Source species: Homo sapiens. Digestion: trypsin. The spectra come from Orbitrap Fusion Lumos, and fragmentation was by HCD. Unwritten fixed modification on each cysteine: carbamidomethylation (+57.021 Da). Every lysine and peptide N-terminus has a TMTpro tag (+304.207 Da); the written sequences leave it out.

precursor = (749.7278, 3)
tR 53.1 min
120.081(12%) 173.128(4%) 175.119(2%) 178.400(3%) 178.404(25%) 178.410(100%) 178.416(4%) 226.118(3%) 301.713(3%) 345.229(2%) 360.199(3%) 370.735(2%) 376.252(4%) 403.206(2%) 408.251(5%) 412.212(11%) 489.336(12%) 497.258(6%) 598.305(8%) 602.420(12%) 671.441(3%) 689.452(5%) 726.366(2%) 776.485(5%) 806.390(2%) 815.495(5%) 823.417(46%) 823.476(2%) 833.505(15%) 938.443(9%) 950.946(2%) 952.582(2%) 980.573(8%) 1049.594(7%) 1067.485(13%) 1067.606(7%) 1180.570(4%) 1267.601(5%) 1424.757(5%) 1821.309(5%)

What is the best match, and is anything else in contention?
ALLSSGFSLEDPQTHANR
Confidence in the match: 0.99

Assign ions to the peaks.
y7: 823.417
b6: 833.505
y9: 1067.485
b3: 602.420
imm F: 120.081
b2: 489.336
y7^2: 412.212
y8: 938.443
b7: 980.573
y5: 598.305
b8: 1067.606
b8-18: 1049.594
y4: 497.258
b4: 689.452
b5: 776.485
y11: 1267.601
b6-18: 815.495
b11: 1424.757
b1: 376.252
y10: 1180.570
y3: 360.199
b4-18: 671.441
internal PQ: 226.118
y6: 726.366
y7-17: 806.390
a7: 952.582
y7-18^2: 403.206
y1: 175.119

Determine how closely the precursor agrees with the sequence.
Calc. m/z 749.7278, error 0.0 ppm.

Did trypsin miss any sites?
Missed sites: 0.